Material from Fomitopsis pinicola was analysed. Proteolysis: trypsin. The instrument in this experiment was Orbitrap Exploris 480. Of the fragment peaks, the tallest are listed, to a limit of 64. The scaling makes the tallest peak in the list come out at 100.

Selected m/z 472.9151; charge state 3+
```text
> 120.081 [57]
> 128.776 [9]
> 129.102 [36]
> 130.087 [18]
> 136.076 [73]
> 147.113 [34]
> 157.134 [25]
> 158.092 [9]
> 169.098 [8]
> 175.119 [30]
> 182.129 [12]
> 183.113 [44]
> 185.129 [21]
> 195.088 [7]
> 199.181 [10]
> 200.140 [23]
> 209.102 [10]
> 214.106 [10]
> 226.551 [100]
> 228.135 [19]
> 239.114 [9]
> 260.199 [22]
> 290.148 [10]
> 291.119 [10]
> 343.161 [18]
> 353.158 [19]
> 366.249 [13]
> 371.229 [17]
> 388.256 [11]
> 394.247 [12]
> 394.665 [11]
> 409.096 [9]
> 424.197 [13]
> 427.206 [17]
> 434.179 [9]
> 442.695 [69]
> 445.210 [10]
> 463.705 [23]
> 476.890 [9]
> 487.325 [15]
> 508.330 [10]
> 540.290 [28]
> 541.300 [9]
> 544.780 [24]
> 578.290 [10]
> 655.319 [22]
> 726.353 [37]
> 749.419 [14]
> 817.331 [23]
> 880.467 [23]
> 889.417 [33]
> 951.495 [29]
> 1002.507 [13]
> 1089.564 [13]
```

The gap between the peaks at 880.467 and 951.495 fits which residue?
Here the gap is 71.028, a match for alanine (A) with its residue mass of 71.037.

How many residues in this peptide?
12 residues in total.

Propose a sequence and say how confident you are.
INTHAMFDVQIK (99%)

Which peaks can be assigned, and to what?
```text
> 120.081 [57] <imm F>
> 128.776 [9] <n/a>
> 129.102 [36] <y1-H2O>
> 130.087 [18] <y1-NH3>
> 136.076 [73] <n/a>
> 147.113 [34] <y1>
> 157.134 [25] <n/a>
> 158.092 [9] <n/a>
> 169.098 [8] <n/a>
> 175.119 [30] <n/a>
> 182.129 [12] <n/a>
> 183.113 [44] <n/a>
> 185.129 [21] <n/a>
> 195.088 [7] <n/a>
> 199.181 [10] <n/a>
> 200.140 [23] <a2>
> 209.102 [10] <n/a>
> 214.106 [10] <n/a>
> 226.551 [100] <n/a>
> 228.135 [19] <b2>
> 239.114 [9] <n/a>
> 260.199 [22] <y2>
> 290.148 [10] <n/a>
> 291.119 [10] <n/a>
> 343.161 [18] <DVQ internal>
> 353.158 [19] <NTH internal>
> 366.249 [13] <n/a>
> 371.229 [17] <y3-NH3>
> 388.256 [11] <y3>
> 394.247 [12] <n/a>
> 394.665 [11] <n/a>
> 409.096 [9] <n/a>
> 424.197 [13] <NTHA internal>
> 427.206 [17] <n/a>
> 434.179 [9] <n/a>
> 442.695 [69] <n/a>
> 445.210 [10] <n/a>
> 463.705 [23] <n/a>
> 476.890 [9] <n/a>
> 487.325 [15] <y4>
> 508.330 [10] <n/a>
> 540.290 [28] <n/a>
> 541.300 [9] <n/a>
> 544.780 [24] <y9²⁺>
> 578.290 [10] <n/a>
> 655.319 [22] <n/a>
> 726.353 [37] <n/a>
> 749.419 [14] <y6>
> 817.331 [23] <n/a>
> 880.467 [23] <y7>
> 889.417 [33] <n/a>
> 951.495 [29] <y8>
> 1002.507 [13] <n/a>
> 1089.564 [13] <n/a>
```
Likely co-fragmented peptide: QVALLYADLHDR [z=3] - y1 (175.119) | y2 (290.148) | y3 (427.206) | y4 (540.290) | y5 (655.319) | y6 (726.353) | y7 (889.417) | y8 (1002.507)